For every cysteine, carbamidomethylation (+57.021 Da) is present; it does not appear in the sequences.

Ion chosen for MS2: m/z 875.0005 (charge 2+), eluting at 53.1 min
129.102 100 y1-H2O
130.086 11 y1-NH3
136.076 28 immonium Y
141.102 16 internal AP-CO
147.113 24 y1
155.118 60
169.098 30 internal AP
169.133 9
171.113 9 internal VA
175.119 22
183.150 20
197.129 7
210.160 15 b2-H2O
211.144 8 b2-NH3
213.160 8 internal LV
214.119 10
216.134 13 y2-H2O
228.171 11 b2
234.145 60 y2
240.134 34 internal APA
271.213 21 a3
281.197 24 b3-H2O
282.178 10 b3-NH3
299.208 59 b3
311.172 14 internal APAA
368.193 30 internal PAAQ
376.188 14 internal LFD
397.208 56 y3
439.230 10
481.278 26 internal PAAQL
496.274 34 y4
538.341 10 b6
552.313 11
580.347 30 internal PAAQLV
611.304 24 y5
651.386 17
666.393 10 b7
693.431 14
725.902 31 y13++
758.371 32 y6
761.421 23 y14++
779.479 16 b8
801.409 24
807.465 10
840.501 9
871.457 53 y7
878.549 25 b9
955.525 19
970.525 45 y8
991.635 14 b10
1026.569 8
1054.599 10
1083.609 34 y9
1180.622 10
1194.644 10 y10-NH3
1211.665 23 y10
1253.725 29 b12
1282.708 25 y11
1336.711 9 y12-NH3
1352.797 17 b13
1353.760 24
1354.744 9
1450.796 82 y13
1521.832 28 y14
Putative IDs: {"KVAPAAQLVLFDVYSK": 0.99}
Molecular formula: C83H133N19O22
Monoisotopic mass: 1747.9873 Da
Mass error: -0.5 ppm
Explained intensity: 80%
Bond coverage: 13 of 15
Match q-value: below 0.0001
Taxon: Frankia alni

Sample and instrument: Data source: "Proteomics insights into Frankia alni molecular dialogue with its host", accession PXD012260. The specimen is from Frankia alni ACN14a. Sample details: strain: ACN14a. Protease for the digest: trypsin. MS/MS acquired on Q Exactive.